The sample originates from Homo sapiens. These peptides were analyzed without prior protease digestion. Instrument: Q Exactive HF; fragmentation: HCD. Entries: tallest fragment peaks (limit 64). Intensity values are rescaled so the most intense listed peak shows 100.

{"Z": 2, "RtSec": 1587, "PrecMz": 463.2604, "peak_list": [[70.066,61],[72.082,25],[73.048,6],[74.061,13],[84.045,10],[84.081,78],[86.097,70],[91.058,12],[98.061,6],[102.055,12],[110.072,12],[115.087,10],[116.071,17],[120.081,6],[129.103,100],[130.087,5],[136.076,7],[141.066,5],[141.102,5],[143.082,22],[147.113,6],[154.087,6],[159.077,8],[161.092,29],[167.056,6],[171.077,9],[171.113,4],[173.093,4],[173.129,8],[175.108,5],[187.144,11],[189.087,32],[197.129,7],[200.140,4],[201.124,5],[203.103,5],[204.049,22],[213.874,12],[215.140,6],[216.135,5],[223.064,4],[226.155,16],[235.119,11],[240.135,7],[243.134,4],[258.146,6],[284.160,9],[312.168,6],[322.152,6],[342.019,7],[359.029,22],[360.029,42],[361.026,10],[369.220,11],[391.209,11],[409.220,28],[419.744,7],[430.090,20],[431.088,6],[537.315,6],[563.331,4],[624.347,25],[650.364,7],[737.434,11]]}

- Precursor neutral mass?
  924.506 Da, obtained as 2 × (m/z − 1.00728).

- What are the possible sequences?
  {"STLSKPHGV": "99%"}

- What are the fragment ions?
  70.066 imm P; 72.082 imm V; 74.061 imm T; 84.081 imm K-17; 86.097 imm L/I; 110.072 imm H; 161.092 a2; 171.077 b2-18; 175.108 y2; 189.087 b2; 284.160 b3-18; 312.168 y3; 369.220 y7^2; 391.209 y4-18; 409.220 y4; 419.744 y8^2; 537.315 y5; 624.347 y6; 737.434 y7

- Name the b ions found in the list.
  b2.